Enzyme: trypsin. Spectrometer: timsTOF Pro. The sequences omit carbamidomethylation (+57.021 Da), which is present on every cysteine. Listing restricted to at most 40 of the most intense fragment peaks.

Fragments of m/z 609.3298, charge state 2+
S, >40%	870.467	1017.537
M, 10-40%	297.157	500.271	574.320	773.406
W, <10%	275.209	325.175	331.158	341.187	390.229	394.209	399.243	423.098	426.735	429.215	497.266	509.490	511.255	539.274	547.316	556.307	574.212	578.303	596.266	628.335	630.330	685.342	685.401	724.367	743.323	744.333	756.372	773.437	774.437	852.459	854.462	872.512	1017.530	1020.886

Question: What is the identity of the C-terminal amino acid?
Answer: K, that is, lysine.

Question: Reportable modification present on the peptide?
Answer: No, there is none to report.

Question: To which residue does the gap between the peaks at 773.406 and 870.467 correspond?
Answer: A gap of 97.061 fits proline (P), residue mass 97.053.

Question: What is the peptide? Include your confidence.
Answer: SIFPAQPSDKK - 0.99

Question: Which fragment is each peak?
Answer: 275.209 (y2) | 297.157 (int PAQ) | 331.158 (int SDK) | 390.229 (y3) | 394.209 (int PAQP) | 426.735 (y8-H2O++) | 500.271 (y9-H2O++) | 556.307 (y5-H2O) | 574.320 (y5) | 596.266 (int PAQPSD) | 685.342 (y6-NH3) | 724.367 (b7-NH3) | 773.406 (y7) | 852.459 (y8-H2O) | 870.467 (y8) | 1017.537 (y9)

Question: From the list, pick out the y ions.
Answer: y2, y3, y5, y7, y8 and y9.

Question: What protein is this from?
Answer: Phosphoribosyl-AMP cyclohydrolase (hisI, Q57D60), residues 2 to 12.